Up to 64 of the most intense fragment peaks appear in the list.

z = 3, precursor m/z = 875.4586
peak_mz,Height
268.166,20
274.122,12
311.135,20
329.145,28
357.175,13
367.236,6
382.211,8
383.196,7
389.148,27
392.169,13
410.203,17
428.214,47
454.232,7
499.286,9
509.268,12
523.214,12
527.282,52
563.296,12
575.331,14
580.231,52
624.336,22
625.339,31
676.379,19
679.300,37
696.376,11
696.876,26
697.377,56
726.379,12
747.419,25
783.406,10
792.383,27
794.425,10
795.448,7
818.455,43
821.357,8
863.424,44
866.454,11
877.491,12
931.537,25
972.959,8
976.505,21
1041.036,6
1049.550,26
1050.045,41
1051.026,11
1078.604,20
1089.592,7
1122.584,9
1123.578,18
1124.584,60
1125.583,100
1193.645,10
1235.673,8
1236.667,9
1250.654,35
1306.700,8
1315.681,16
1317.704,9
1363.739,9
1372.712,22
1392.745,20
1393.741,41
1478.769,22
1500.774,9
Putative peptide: EAQVVPAVGTTAQGPELLAIVGMGC[Carbamidomethyl]R, probability 0.99
Chemical formula: C112H190N32O36S2
Monoisotopic mass: 2623.3462 Da
Cleavages seen: 15 of 25
Protein: Polyketide synthase (MXAN_4527, Q1D3S8)
Protein positions: 1831-1856
Precursor neutral mass: 2623.354 Da
Stretches of unproven order: E1-Q3, A7-A12, P15-E16, G24-R26
Annotated peaks: 1124.584 = b12+, 580.231 = y5+, 527.282 = b5+, 428.214 = b4+, 863.424 = y8+, 1050.045 = y21++ 13C, 679.300 = y6+, 329.145 = b3+, 792.383 = y7+, 1049.550 = y21++, 624.336 = b6+, 1372.712 = y13+, 976.505 = y9+, 311.135 = b3-H2O+, 268.166 = internal-VPA, 410.203 = b4-H2O+, 1315.681 = y12+, 392.169 = y3+, 523.214 = y4+, 509.268 = b5-H2O+, 1500.774 = y14+, 499.286 = a5+, 1089.592 = y10+, 367.236 = internal-VVPA, 1041.036 = y21-NH3++
Further peaks fit a co-eluting peptide: LC[Carbamidomethyl]DLGDFLAATGPVFR, charge 2, m/z 876.44; its peaks: 274.122 = b2+, 389.148 = b3+, 575.331 = y5+, 676.379 = y6+, 747.419 = y7+, 818.455 = y8+, 931.537 = y9+, 1078.604 = y10+, 1250.654 = y12+, 1363.739 = y13+, 1478.769 = y14+

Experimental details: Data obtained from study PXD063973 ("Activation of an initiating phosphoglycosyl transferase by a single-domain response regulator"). Organism of origin: Myxococcus xanthus DK 1622. The sample: strain: DK1622 background; material: cells. Protease used: trypsin. MS instrument: Orbitrap Exploris 480 | fragmentation: HCD.